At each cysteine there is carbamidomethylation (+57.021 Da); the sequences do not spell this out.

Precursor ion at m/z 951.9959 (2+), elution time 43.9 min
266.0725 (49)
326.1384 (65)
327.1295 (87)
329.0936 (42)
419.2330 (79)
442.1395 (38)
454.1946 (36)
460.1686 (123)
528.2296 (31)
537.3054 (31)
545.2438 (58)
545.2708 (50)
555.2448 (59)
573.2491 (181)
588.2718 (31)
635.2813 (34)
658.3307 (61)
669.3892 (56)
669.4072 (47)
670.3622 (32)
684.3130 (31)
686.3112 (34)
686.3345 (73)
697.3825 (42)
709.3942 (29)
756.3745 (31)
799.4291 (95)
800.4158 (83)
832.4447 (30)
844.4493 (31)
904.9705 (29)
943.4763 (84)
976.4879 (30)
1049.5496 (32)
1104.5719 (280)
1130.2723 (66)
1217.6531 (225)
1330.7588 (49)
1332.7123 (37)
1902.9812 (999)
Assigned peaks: y5 (669.39); y6 (832.44); y9 (1104.57); y10 (1217.65); b5 (460.17); b6 (573.25); b7 (686.33); b8 (799.43); b4-H2O (327.13); b6-H2O (555.24); parent-NH3++ (943.48); parent (1902.98)
ID: DTGADIILGNTYHLMLR - probable
Modifications: none
Formula: C83H135N23O26S
Theoretical neutral mass: 1901.9669 Da
Mass error: +5.4 ppm
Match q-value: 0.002
From protein: Queuine tRNA-ribosyltransferase (tgt, Q9A7Y1)
Organism: Caulobacter vibrioides
Order taken from the database: D1-D5, G9-T11, H13-R17

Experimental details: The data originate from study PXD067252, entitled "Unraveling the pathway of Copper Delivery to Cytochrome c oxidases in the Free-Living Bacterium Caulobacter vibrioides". Material from Caulobacter vibrioides NA1000 was analysed. Conditions of this sample: strain: NA1000; material: whole cells. Enzyme used for proteolysis: trypsin. Measured on timsTOF Pro.